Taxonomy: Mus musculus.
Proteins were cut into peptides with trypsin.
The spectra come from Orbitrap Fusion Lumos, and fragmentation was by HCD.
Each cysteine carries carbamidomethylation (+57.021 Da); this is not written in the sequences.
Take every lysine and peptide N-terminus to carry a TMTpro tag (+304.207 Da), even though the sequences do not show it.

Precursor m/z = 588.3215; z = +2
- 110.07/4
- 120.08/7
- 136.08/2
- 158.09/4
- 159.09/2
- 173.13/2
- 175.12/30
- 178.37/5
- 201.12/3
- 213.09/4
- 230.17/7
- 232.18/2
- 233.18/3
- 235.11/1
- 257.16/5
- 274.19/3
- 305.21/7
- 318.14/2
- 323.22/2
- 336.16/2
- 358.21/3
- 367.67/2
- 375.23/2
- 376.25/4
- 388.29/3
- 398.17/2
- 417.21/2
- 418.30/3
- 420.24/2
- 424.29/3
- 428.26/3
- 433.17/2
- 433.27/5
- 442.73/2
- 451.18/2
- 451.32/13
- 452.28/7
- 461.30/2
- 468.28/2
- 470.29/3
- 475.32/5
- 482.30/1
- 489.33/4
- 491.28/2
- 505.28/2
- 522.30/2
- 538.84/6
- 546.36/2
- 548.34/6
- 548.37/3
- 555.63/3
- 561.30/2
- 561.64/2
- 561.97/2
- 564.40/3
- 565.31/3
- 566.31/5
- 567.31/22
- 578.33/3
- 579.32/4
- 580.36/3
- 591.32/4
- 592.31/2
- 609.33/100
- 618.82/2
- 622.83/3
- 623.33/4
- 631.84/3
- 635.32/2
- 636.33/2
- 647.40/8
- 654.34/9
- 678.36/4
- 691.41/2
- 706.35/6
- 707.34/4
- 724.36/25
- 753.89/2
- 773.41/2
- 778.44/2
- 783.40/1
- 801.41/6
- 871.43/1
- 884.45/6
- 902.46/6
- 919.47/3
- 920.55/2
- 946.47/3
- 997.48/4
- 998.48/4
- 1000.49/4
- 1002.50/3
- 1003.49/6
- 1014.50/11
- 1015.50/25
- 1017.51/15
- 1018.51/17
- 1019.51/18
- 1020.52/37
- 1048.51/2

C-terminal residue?
Residue: arginine (R).

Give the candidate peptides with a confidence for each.
FN(deam)SFTVR
Confidence in the match: 0.99

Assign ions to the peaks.
mz,ion
609.33,y_5
175.12,y_1
724.36,y_6
567.31,b_2
654.34,b_3
452.28,b_1
305.21,whole tag
120.08,imm F
902.46,b_5
801.41,b_4
706.35,y_6-H2O
884.45,b_5-H2O
257.16,y_2-NH3
579.32,precursor-H2O 2+
158.09,y_1-NH3
707.34,y_6-NH3
591.32,y_5-H2O
274.19,y_2
201.12,int(TV)
424.29,a_1
358.21,y_3-NH3
636.33,b_3-H2O
375.23,y_3
173.13,int(TV-CO)
336.16,int(SFT)
592.31,y_5-NH3
773.41,a_4
505.28,y_4-NH3
318.14,int(SFT-H2O)
451.18,int(N(deam)SFT)
522.30,y_4
783.40,b_4-H2O
235.11,int(SF)

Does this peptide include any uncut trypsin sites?
There are none.